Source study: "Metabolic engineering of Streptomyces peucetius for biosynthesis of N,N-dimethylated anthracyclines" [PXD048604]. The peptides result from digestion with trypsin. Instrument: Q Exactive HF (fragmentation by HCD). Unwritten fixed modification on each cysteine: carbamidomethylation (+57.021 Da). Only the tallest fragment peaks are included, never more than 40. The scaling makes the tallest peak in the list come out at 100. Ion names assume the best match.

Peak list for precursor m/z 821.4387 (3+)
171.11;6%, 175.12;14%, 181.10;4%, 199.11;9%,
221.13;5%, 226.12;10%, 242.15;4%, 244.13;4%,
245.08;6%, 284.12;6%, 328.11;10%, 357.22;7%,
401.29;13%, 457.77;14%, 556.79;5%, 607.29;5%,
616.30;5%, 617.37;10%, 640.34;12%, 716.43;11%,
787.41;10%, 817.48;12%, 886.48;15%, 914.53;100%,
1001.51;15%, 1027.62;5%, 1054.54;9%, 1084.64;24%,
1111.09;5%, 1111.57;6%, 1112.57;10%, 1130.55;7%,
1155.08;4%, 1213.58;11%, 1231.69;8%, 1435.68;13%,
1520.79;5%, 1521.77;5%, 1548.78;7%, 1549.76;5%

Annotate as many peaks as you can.
175.12 y1
401.29 y3
617.37 y5
716.43 y6
817.48 y7
914.53 y8
457.77 y8(2+)
1027.62 y9
1084.64 y10
357.22 b3
640.34 b6
787.41 b7
886.48 b8
1001.51 b9
1130.55 b10
616.30 b11(2+)
1435.68 b13
1548.78 b14
1213.58 b11-18
607.29 b11-18(2+)
171.11 int. GL
181.10 int. PT-18
199.11 int. PT
245.08 int. DE
284.12 int. PAD

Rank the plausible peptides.
SLRPADFVDETFGLPTVTDILR
Certainty: almost certain, 99%

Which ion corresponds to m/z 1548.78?
m/z 1548.78: b14, the first 14 residues (SLRPADFVDETFGL), charge 1+.

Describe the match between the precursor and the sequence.
m/z (calc) = 821.4357; error = +3.6 ppm.